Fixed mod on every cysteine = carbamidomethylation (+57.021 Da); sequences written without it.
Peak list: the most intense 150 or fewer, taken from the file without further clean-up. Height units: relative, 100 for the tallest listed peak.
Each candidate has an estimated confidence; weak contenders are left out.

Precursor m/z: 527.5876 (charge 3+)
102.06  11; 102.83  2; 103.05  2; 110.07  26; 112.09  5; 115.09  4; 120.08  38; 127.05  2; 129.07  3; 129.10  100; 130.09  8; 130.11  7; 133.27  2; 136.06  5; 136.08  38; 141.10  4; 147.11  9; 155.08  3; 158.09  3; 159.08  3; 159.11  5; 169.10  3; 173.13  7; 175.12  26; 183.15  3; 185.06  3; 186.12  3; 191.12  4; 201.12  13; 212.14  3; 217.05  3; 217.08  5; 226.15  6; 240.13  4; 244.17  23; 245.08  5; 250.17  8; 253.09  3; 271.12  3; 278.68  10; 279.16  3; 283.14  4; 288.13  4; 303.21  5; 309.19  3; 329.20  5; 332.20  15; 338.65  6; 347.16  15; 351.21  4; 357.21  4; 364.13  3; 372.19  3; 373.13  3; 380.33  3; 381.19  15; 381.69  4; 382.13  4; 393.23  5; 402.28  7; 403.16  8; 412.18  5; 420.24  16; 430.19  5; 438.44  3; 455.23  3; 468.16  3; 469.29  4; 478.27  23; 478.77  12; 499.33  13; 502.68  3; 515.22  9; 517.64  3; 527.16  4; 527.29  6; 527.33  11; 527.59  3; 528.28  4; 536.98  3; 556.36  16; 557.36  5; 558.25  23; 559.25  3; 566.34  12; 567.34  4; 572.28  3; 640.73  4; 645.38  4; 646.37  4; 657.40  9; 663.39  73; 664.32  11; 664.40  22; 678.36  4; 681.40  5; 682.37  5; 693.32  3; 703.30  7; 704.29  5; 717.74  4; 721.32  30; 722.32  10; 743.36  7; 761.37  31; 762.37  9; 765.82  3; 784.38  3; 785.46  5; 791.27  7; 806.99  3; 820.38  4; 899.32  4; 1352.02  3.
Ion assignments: none made
Candidates: no peptide assigned
Measured neutral mass: 1579.741 Da

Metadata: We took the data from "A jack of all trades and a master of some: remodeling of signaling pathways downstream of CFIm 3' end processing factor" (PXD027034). Organism of origin: Homo sapiens. Sample details: material: cultured cells (cell line). Acquisition was done on Q Exactive HF.